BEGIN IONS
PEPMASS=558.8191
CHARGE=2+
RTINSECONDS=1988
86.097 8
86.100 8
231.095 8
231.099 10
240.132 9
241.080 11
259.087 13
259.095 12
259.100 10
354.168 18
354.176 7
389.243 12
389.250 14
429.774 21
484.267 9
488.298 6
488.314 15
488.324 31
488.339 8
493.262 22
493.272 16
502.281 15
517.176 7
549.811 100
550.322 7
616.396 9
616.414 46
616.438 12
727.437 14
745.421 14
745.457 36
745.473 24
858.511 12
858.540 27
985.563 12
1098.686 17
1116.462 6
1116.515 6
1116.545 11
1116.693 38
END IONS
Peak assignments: 389.250 (y3 +TRL) | 488.324 (y4 +V) | 616.414 (y5 +K) | 745.457 (y6 +E) | 858.540 (y7 +L) | 429.774 (y7^2) | 259.095 (b2 +EE) | 493.272 (b8^2) | 241.080 (b2-H2O) | 354.168 (b3-H2O) | 484.267 (b8-H2O^2) | 231.099 (a2) | 549.811 (prec-H2O^2) | 86.097 (L/I immonium)
Leading candidate: EELEKVTRL
Confidence: 0.99
Chemical formula: C48H85N13O17 | Precursor error: +4.5 ppm | Bonds covered: 6 of 8 | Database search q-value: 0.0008 | Source protein: Centriolin (CNTRL, Q7Z7A1) | Neutral mass: 1115.624 Da

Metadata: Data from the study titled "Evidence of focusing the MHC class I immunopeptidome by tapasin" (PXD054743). The analysed material came from Homo sapiens. Experimental condition: strain: LCL 721.220; material: B-lymphoblast cell line; genotype: HLA-B*44:05 with tapasin; extract: MHC class I immunoaffinity purified peptides, acid eluted; fraction: 4. The spectra come from peptides that were not subjected to protease digestion. The spectra were recorded on TripleTOF 5600.